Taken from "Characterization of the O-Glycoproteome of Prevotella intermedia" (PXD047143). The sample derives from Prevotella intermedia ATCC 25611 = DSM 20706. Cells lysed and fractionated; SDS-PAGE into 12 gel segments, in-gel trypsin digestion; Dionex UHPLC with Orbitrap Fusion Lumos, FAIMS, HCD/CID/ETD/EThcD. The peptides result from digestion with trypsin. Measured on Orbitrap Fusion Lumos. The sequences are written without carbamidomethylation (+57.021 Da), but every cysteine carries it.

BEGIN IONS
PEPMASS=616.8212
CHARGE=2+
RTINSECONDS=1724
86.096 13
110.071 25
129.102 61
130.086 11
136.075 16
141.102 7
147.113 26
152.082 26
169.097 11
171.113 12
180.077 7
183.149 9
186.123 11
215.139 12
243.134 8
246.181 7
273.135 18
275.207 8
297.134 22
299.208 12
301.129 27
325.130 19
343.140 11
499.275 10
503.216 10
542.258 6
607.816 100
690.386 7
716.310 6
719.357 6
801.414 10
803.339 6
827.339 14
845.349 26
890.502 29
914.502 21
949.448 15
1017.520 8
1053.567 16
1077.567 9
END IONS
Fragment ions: y1 at 147.113 | y2 at 275.207 | y7 at 890.502 | y8 at 1053.567 | b1 at 180.077 | b2 at 343.140 | b5 at 716.310 | b6 at 845.349 | y1-18 at 129.102 | y1-17 at 130.086 | b2-18 at 325.130 | b6-18 at 827.339 | a1 at 152.082 | precursor-18^2 at 607.816 | EI-28 internal at 215.139 | EI internal at 243.134 | LMEE internal at 503.216 | Imm-L/I at 86.096 | Imm-H at 110.071 | Imm-Y at 136.075
Top candidate: [Acetyl]-HYLMEEIKK - good, 85%
Molecular formula: C56H89N13O16S; Calculated mass: 1231.6271 Da; Bond coverage: 6 of 8; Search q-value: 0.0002